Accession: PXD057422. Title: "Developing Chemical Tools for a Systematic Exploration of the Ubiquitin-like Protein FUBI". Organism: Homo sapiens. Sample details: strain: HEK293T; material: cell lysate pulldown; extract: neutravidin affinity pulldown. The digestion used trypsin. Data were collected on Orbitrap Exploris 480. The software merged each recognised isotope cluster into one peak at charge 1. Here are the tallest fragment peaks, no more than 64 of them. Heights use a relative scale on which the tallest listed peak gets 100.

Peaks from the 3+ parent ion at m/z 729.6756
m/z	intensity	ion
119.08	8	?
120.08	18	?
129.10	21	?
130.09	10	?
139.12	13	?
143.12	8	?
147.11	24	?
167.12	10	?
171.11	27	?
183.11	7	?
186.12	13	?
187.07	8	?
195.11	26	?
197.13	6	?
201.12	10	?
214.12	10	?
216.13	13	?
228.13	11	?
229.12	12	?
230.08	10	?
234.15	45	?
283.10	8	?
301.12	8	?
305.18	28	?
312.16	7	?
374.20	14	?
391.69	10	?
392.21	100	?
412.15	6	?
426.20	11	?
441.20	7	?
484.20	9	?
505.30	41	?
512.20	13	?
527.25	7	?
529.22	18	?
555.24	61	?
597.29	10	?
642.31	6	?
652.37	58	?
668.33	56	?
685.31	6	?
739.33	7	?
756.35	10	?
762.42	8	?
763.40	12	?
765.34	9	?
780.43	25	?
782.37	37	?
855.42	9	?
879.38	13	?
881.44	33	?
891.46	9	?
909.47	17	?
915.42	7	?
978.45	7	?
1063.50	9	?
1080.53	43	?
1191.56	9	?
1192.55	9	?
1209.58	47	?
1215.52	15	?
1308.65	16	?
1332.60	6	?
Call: unassigned